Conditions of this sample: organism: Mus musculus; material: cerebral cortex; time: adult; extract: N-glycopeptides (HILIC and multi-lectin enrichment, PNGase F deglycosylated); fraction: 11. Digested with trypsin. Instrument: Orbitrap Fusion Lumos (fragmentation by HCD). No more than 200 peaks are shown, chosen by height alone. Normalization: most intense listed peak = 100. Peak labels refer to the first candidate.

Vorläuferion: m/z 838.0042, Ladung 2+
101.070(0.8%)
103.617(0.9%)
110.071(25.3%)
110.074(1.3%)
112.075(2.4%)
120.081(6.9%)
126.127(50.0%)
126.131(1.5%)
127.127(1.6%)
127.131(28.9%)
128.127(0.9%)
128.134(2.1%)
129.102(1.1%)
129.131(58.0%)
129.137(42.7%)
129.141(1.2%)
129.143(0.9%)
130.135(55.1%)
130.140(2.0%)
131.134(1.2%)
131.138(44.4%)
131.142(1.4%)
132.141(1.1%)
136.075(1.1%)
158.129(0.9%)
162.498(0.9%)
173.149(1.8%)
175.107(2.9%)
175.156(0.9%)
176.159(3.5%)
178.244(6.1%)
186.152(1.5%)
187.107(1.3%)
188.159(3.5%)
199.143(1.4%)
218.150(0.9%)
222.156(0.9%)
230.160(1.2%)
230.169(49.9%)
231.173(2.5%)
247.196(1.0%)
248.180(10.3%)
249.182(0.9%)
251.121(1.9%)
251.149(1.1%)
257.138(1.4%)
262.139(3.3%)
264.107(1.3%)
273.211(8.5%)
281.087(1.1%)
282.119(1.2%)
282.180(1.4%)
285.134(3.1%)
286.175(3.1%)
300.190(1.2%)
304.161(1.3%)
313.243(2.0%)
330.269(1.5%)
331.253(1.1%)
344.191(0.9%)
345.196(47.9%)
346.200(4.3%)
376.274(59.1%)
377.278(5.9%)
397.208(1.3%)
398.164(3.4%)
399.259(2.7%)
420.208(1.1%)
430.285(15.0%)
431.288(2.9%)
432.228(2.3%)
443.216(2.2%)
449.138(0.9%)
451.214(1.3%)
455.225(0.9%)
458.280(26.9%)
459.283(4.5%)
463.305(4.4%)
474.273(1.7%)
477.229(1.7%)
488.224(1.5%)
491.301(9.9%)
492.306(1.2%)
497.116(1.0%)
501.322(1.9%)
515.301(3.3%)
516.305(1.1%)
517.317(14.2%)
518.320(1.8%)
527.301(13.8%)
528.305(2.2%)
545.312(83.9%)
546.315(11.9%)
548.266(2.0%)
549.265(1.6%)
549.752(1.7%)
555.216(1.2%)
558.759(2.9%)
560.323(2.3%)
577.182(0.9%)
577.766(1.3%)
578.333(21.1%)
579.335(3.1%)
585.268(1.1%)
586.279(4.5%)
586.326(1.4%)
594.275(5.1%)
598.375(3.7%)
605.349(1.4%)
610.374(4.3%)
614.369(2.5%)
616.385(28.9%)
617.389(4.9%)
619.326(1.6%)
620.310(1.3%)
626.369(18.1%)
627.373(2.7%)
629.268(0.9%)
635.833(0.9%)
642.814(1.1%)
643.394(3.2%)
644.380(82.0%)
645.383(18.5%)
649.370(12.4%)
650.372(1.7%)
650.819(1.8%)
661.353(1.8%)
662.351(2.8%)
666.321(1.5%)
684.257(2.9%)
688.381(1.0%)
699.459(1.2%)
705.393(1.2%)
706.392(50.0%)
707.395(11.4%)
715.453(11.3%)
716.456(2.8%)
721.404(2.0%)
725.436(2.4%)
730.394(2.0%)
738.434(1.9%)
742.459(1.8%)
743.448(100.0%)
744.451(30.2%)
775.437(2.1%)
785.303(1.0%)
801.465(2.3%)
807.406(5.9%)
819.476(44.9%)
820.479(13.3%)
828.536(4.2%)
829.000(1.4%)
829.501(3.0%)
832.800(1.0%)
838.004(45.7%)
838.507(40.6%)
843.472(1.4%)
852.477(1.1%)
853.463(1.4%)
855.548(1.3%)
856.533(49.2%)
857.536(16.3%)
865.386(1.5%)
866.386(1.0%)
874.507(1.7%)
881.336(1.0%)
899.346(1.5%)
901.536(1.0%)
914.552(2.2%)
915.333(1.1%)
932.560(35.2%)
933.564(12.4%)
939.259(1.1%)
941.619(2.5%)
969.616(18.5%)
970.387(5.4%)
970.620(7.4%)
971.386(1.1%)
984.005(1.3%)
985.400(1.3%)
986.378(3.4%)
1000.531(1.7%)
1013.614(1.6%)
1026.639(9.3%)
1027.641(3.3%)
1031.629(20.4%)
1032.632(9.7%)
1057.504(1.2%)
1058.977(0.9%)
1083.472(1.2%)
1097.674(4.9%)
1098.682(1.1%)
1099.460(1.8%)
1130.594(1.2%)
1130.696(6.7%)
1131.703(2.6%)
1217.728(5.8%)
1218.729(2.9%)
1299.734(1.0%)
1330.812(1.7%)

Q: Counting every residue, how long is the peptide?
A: Its length is 12 residues.

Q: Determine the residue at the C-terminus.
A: The residue is lysine (K).

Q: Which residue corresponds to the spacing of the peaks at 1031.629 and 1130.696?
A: The separation is 99.067, consistent with valine (V) at residue mass 99.068.

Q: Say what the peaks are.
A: 126.127 is reporter; 126.131 is reporter; 127.127 is reporter; 127.131 is reporter; 128.127 is reporter; 128.134 is reporter; 129.131 is reporter; 129.137 is reporter; 129.141 is reporter; 129.143 is reporter; 130.135 is reporter; 130.140 is reporter; 131.134 is reporter; 131.138 is reporter; 131.142 is reporter; 132.141 is reporter M+1; 187.107 is int(SV); 199.143 is int(VV); 230.169 is intact tag; 231.173 is intact tag M+1; 282.180 is int(LSV-H2O); 286.175 is int(SVV); 300.190 is int(LSV); 345.196 is b1; 346.200 is b1 M+1; 376.274 is y1; 377.278 is y1 M+1; 399.259 is int(LSVV); 430.285 is a2; 431.288 is a2 M+1; 458.280 is b2; 459.283 is b2 M+1; 474.273 is y2-NH3; 491.301 is y2; 492.306 is y2 M+1; 517.317 is a3; 518.320 is a3 M+1; 527.301 is b3-H2O; 528.305 is b3-H2O M+1; 545.312 is b3; 546.315 is b3 M+1; 560.323 is y3-H2O; 578.333 is y3; 579.335 is y3 M+1; 616.385 is a4; 617.389 is a4 M+1; 626.369 is b4-H2O; 627.373 is b4-H2O M+1; 644.380 is b4; 645.383 is b4 M+1; 649.370 is y4; 650.372 is y4 M+1; 688.381 is y5-H2O; 706.392 is y5; 707.395 is y5 M+1; 715.453 is a5; 716.456 is a5 M+1; 725.436 is b5-H2O; 743.448 is b5; 744.451 is b5 M+1; 801.465 is y6-H2O; 819.476 is y6; 820.479 is y6 M+1; 828.536 is a6; 829.000 is precursor-H2O^2+; 838.004 is precursor^2+; 838.507 is precursor^2+ M+1; 856.533 is b6; 857.536 is b6 M+1; 914.552 is y7-H2O; 932.560 is y7; 933.564 is y7 M+1; 941.619 is a7; 969.616 is b7; 970.620 is b7 M+1; 1013.614 is y8-H2O; 1026.639 is b8; 1027.641 is b8 M+1; 1031.629 is y8; 1032.632 is y8 M+1; 1097.674 is b9; 1098.682 is b9 M+1; 1130.696 is y9; 1131.703 is y9 M+1; 1217.728 is y10; 1218.729 is y10 M+1; 1299.734 is b11; 1330.812 is y11

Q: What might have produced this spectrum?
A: [+229.1629]-N[+0.9840]LSVVILGASDK[+229.1629] (confident, 99%)

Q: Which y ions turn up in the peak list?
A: y1, y2, y3, y4, y5, y6, y7, y8, y9, y10 and y11.

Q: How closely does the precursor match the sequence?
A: Theory gives m/z 838.0057; the error is then -1.8 ppm.

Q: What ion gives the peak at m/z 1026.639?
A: At m/z 1026.639 the ion is b8, which denotes the first 8 residues (NLSVVILG), charge 1+.

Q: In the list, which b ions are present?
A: b1, b2, b3, b4, b5, b6, b7, b8, b9 and b11.